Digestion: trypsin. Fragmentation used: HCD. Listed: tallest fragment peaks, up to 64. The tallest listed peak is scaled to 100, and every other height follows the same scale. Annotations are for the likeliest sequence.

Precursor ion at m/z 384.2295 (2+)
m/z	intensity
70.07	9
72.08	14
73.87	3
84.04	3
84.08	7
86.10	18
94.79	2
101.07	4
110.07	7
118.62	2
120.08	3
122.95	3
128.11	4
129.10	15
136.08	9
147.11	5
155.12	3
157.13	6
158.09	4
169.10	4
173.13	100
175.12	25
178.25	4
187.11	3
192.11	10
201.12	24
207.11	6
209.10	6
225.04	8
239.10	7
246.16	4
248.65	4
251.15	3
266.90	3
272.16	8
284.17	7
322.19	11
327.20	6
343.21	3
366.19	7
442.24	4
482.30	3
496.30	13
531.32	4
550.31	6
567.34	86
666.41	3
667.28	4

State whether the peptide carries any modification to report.
No.

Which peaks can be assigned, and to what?
72.08 [immonium V]; 86.10 [immonium L/I]; 110.07 [immonium H]; 158.09 [y1-NH3]; 173.13 [a2]; 175.12 [y1]; 201.12 [b2]; 209.10 [int. HA]; 246.16 [y2]; 248.65 [y4++]; 251.15 [int. LH]; 272.16 [b3]; 284.17 [y5++]; 322.19 [int. ALH]; 366.19 [y3-NH3]; 496.30 [y4]; 550.31 [y5-NH3]; 567.34 [y5]; 666.41 [y6]

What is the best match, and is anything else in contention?
TVALHAR
Estimated probability: 0.95
Next best: -